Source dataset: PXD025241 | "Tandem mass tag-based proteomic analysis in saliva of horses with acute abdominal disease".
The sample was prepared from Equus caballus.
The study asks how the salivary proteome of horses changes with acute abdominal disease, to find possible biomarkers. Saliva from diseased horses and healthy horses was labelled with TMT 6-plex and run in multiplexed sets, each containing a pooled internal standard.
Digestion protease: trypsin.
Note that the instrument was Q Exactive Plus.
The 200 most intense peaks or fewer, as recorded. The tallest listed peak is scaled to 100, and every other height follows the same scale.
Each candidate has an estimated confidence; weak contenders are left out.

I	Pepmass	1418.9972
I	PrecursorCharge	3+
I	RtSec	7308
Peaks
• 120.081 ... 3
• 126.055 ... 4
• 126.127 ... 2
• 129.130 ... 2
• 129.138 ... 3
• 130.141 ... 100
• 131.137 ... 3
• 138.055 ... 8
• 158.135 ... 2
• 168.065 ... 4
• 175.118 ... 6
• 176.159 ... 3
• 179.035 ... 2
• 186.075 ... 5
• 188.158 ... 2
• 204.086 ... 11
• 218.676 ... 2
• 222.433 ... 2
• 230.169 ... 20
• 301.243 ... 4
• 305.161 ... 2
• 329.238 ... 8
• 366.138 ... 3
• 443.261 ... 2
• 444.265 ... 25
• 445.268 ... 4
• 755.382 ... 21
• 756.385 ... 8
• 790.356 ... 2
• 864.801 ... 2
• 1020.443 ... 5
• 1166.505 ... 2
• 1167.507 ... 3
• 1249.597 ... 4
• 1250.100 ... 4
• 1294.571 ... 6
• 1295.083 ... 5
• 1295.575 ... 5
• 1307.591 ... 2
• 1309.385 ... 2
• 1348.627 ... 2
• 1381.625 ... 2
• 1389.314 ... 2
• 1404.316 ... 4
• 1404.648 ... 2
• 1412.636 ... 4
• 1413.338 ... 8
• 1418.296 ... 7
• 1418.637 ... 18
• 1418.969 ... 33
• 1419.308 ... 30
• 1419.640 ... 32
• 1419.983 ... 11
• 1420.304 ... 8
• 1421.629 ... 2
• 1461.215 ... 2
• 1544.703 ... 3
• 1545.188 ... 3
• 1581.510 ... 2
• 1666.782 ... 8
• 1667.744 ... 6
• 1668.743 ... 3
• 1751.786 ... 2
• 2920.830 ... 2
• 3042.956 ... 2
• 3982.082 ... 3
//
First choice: (tmt)-VN(deam)GEC(cam)TEFPMVFDK(tmt)TEEDGVYSLNYDGYNVFR as its M+1 isotope, 90%
Modifications: a TMT 6/10/11-plex tag on the N-terminus, deamidation on N2, carbamidomethylation on C5 and a TMT 6/10/11-plex tag on K14 | Calculated monoisotopic mass: 4252.9651 Da | Bonds covered: 9 of 31 | Protein match: Major allergen Equ c 1 (Q95182) | Organism: Equus caballus | Measured neutral mass: 4253.970 Da (M+1 peak)
Ions assigned: 120.081 (immonium F), 126.127 (reporter), 129.130 (reporter), 129.138 (reporter), 130.141 (reporter), 131.137 (reporter), 175.118 (y(1)), 230.169 (tag ion), 301.243 (a(1)), 305.161 (y(2)-NH3), 329.238 (b(1)), 444.265 (b(2)), 445.268 (b(2) 13C), 755.382 (y(6)), 756.385 (y(6) 13C), 790.356 (b(5)), 1020.443 (b(7)), 1167.507 (b(8)), 1249.597 (y(19)^2), 1250.100 (y(19)^2 13C), 1412.636 (p-H2O^3), 1666.782 (y(14))